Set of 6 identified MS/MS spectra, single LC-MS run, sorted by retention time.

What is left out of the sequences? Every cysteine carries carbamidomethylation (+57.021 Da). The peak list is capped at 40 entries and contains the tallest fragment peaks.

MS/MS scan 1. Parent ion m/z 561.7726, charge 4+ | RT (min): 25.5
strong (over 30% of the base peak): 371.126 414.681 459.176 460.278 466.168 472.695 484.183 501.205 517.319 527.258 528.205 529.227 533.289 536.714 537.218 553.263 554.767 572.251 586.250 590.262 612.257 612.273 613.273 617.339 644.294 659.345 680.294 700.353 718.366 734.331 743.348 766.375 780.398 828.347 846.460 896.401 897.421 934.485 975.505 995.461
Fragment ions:
y4	460.28
y6 +EE	718.37
y7 +K	846.46
y13(2+)	766.38
b5	484.18
b6 +K	612.27
b8 +TD	828.35
b8(2+)	414.68
b10(2+) +DE	536.71
b11(2+) +V	586.25
y6-H2O	700.35
b5-H2O	466.17
b10-NH3(2+)	528.21
int(DDEV)	459.18
b10(2+) M+1	537.22
Ranking:
- HSDGSKTDDEVVQKEEEAIK 90%
Intensity explained: 45% | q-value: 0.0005 | Precursor neutral mass: 2243.061 Da | Order not shown by the fragments: H1-S5, D9-E10, V12-Q13, E17-K20

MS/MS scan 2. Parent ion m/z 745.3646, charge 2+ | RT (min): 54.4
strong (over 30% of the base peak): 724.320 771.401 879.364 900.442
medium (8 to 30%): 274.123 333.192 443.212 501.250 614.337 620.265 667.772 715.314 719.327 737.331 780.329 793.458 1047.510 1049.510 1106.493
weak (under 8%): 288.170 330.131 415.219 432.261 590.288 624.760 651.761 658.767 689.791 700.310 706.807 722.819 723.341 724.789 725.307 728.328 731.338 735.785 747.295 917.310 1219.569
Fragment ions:
y6	771.40
y7 +E	900.44
y8 +F	1047.51
b3 +AEE	330.13
b4 +L	443.21
b5 +F	590.29
b6 +E	719.33
a4	415.22
Ranking:
- AEELFEPEELQR 90%
Intensity explained: 35% | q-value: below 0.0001 | Precursor neutral mass: 1488.715 Da | Order not shown by the fragments: A1-E3, P7-R12

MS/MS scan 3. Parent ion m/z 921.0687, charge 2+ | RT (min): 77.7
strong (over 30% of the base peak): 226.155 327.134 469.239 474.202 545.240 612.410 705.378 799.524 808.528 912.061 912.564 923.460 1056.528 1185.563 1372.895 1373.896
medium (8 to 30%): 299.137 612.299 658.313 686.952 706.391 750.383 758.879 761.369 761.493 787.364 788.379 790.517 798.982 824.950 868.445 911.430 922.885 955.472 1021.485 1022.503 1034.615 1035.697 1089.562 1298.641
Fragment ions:
y6	612.41
y8 +PV	808.53
y13	1372.90
y13(2+)	686.95
y15(2+) +PK	799.52
b4	469.24
precursor-H2O(2+)	912.06
precursor-NH3(2+)	912.56
y13 M+1	1373.90
Ranking:
- ENPKPQLLLPVPLVGVK 90%
Intensity explained: 40% | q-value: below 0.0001 | Precursor neutral mass: 1840.123 Da | Order not shown by the fragments: E1-N2, P3-K4, P5-L9, P10-V11, P12-K17
Probably co-isolated: YYFAIETSYGTTADLK [z=2] - b2 327.13, b3 474.20, b4 545.24, y7 705.38, b6 787.36, y8 868.45, y9 955.47, y10 1056.53, y11 1185.56, y12 1298.64

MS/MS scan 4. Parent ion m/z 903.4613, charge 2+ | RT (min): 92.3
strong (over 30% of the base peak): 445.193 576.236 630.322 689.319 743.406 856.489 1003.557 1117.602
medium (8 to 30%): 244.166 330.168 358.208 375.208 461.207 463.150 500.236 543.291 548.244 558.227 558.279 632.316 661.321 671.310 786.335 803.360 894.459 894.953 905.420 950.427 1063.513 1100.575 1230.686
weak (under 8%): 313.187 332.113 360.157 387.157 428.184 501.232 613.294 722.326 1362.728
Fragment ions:
y2 +PK	244.17
y3 +N	358.21
y5 +NA	543.29
y6 +S	630.32
y7 +L	743.41
y8 +I	856.49
y9 +F	1003.56
y10 +N	1117.60
y11 +L	1230.69
b3 +LDT	330.17
b4 +D	445.19
b5 +M	576.24
b6 +L	689.32
b7 +N	803.36
b8 +F	950.43
b9 +I	1063.51
y6-NH3	613.29
y10-NH3	1100.58
b5-H2O	558.23
b6-H2O	671.31
b7-NH3	786.34
a6	661.32
precursor-H2O(2+)	894.46
precursor-NH3(2+)	894.95
int(DML)	360.16
int(TDML)	461.21
int(DTDM)	463.15
Ranking:
- LDTDMLNFILSNANPK 99%
Intensity explained: 86% | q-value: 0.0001 | Precursor neutral mass: 1804.908 Da | Order not shown by the fragments: L1-T3, N12-A13, P15-K16

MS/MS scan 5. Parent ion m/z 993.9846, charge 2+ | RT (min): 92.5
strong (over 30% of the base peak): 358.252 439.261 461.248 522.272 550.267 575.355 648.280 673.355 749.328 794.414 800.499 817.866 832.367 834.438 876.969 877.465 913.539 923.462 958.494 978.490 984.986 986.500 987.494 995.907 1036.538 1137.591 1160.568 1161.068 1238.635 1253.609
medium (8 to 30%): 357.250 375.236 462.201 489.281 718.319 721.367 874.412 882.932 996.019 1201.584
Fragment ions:
y5	461.25
y8 +GYI	794.41
y9 +E	923.46
y10 +I	1036.54
y11 +T	1137.59
y12 +T	1238.64
b5	462.20
b6 +W	648.28
b7 +T	749.33
b8-H2O	832.37
precursor-H2O(2+)	984.99
Ranking:
- FAGADWTTTIEGYIAASGR 90%
Intensity explained: 36% | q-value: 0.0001 | Precursor neutral mass: 1985.955 Da | Order not shown by the fragments: F1-D5, G12-I14, A15-R19

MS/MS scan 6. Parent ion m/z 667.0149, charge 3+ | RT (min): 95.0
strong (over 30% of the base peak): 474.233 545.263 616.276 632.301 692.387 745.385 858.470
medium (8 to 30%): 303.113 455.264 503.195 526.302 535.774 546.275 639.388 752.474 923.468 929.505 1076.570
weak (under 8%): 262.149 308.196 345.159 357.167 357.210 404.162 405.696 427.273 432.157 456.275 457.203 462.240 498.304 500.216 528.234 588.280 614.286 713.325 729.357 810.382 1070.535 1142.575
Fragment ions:
y2 +SR	262.15
y4 +PD	474.23
y5 +A	545.26
y6 +S	632.30
y7 +I	745.39
y8 +L	858.47
y9 +A	929.51
y10 +F	1076.57
y13(2+) +PPL	692.39
b3 +ACA	303.11
b4 +E	432.16
b5 +A	503.20
b6 +L	616.28
b7 +P	713.33
b8 +P	810.38
b9 +L	923.47
b10 +F	1070.54
y4-NH3	457.20
y6-H2O	614.29
a4	404.16
a6	588.28
int(LPP)	308.20
int(PPLF)	455.26
int(PPLFA)	526.30
int(PPLFAL)	639.39
Ranking:
- ACAEALPPLFALISAPDSR 99%
Intensity explained: 85% | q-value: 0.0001 | Precursor neutral mass: 1998.023 Da | Order not shown by the fragments: A1-A3, P16-D17, S18-R19

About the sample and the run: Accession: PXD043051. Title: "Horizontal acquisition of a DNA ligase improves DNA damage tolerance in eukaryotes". The sample is from Adineta vaga. Recorded for this sample: material: whole animal soluble protein extract. Digestion protease: trypsin. Mass spectrometer: timsTOF Pro.